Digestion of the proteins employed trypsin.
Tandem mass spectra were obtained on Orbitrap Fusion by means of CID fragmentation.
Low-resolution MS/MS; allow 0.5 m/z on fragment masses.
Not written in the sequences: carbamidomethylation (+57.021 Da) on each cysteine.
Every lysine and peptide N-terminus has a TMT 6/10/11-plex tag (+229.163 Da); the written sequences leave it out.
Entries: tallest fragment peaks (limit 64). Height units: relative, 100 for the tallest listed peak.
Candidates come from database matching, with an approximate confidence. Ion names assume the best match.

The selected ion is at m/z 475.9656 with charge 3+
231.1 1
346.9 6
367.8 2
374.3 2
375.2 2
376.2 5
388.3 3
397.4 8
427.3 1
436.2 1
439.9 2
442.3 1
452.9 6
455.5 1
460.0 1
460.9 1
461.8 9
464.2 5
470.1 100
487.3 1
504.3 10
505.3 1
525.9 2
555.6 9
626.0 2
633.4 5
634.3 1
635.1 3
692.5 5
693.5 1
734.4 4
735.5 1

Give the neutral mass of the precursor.
First m/z − 1.00728, then × 3: 1424.875 Da.

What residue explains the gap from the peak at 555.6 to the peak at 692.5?
The residue mass of histidine (H) is 137.1, which matches the gap of 136.9.

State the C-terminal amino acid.
That is lysine (K).

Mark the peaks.
y1 = 376.2, y2 = 504.3, y3 = 633.4, y4 = 734.4, y4^2 = 367.8, b3 = 555.6, b4 = 692.5, b4^2 = 346.9, b5^2 = 397.4, b6^2 = 461.8, b7^2 = 525.9, b5-H2O^2 = 388.3, b6-H2O^2 = 452.9, p-H2O^3 = 470.1, y2 iso1 = 505.3, y3 iso1 = 634.3, b4 iso1 = 693.5, y4 iso1 = 735.5

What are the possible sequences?
IVLHTEQK
P(correct): 0.99

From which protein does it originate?
Outer kinetochore KNL1 complex subunit KNL1 (KNL1, Q8NG31), residues 1249 to 1256.

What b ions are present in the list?
b3, b4, b5, b6 and b7.